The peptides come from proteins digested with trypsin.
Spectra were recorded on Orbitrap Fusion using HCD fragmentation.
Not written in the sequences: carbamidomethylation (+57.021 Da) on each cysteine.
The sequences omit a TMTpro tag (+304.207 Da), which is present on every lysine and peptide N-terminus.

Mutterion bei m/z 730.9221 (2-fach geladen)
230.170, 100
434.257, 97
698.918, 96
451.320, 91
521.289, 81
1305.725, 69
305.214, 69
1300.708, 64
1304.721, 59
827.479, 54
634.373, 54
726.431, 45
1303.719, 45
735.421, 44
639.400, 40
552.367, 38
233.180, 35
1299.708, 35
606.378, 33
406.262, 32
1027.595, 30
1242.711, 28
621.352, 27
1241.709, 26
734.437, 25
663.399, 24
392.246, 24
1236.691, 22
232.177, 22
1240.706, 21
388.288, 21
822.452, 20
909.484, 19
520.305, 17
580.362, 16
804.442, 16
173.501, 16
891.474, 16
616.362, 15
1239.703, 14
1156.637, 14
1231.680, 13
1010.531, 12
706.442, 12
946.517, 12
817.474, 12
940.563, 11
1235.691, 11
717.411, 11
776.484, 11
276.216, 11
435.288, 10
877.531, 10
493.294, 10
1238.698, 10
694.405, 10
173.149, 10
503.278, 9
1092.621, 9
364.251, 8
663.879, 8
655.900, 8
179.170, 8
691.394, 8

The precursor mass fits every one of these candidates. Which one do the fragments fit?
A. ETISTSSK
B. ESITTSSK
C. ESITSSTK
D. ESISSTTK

C
Looking at matched b and y ions, we get 6 for A, 10 for B, 14 for C and 10 for D.

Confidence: 99%
Assigned peaks: intact tag = 305.214, a1 = 406.262, b1 = 434.257, y1 = 451.320, a2 = 493.294, b2-18 = 503.278, b2 = 521.289, y2 = 552.367, a3 = 606.378, b3-18 = 616.362, b3 = 634.373, y3 = 639.400, b4-18 = 717.411, y4 = 726.431, b4 = 735.421, b5-18 = 804.442, b5 = 822.452, y5 = 827.479, b6-18 = 891.474, b6 = 909.484, y6 = 940.563, b7 = 1010.531, y7 = 1027.595